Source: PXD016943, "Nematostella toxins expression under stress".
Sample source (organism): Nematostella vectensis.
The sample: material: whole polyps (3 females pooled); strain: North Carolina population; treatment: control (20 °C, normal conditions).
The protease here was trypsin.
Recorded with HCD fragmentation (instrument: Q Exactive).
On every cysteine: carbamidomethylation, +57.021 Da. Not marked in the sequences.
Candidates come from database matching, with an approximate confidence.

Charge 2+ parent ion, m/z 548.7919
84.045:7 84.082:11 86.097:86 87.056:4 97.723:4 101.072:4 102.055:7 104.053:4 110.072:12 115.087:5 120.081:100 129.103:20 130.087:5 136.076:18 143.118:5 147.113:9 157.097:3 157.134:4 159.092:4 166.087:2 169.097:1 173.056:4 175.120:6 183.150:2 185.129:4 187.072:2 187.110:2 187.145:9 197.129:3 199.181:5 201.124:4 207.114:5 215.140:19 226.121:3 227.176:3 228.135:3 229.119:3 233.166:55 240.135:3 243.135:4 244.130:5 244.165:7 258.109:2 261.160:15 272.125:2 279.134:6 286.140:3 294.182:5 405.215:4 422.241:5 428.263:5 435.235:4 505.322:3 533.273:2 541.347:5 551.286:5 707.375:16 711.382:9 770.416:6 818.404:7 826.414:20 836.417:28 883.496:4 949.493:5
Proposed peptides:
* FLEGVEQFK | 99%
Mods: none | Molecular formula: C52H77N11O15 | Calculated monoisotopic mass: 1095.5601 Da | Precursor mass error: +8.4 ppm | Bonds covered: 7 of 8 | Protein's organism: Nematostella vectensis | Residues the ladder does not order: G4-V5
Peak labels:
ion	m/z
imm F	120.081
imm L/I	86.097
a2	233.166
y7	836.417
y1-H2O	129.103
int LE-CO	215.140
y6	707.375
b2	261.160
imm K-NH3	84.082
y1	147.113
y7-H2O	818.404
imm E-H2O	84.045
imm E	102.055
y4	551.286
y8	949.493
y1-NH3	130.087
y3	422.241
y2	294.182
imm Q	101.072
int VE-CO	201.124
int LE	243.135
y3-NH3	405.215
int EGV	286.140
int GV	157.097
int VE	229.119
int EQ	258.109
int EG	187.072
y4-H2O	533.273